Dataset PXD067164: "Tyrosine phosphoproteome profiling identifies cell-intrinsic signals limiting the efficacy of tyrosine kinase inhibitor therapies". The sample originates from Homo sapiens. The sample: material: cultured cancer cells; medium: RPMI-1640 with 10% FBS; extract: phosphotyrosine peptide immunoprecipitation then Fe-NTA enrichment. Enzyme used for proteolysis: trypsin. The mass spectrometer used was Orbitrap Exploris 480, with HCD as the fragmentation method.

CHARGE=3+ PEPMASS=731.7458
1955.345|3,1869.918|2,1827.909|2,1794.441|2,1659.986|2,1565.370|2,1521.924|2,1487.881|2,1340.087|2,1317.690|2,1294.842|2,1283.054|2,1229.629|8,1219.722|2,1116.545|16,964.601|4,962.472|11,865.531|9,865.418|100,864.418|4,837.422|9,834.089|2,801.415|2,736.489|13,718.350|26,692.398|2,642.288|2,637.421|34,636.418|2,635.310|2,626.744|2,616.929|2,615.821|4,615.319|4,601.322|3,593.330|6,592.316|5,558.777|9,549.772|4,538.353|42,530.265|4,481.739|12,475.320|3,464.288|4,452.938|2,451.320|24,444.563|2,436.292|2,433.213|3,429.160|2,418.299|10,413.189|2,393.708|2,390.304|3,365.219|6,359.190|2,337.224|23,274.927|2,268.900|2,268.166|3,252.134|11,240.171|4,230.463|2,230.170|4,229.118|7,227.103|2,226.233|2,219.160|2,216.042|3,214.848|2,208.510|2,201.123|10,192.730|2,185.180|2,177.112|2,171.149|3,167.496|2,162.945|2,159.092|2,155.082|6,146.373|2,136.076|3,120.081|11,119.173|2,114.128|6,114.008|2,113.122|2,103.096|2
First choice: [TMTpro]-IGY[Phospho]FPPGIVEVVSK[TMTpro] (confident, 99%)
Modifications: a TMTpro tag on the N-terminus, phosphorylation on Y3 and a TMTpro tag on K14
Monoisotopic mass: 2192.2143 Da
Error: +0.6 ppm
Matched intensity: 67%
Cleavages seen: 12 of 13
Source protein: Caskin-2 (CASKIN2, Q8WXE0)
Organism: Homo sapiens
Observed mass: 2192.216 Da
Residues the ladder does not order: P6-G7
Peak labels:
451.320 → y1
538.353 → y2
637.421 → y3
736.489 → y4
865.531 → y5
964.601 → y6
418.299 → b1
475.320 → b2
718.350 → b3
865.418 → b4
962.472 → b5
1116.545 → b7
1229.629 → b8
390.304 → a1
837.422 → a4
155.082 → internal PG
201.123 → internal VE-CO
229.118 → internal VE
252.134 → internal PPG
268.166 → internal PGI
365.219 → internal PPGI
464.288 → internal PPGIV
593.330 → internal PPGIVE
120.081 → imm F
136.076 → imm Y
216.042 → imm Y(ph)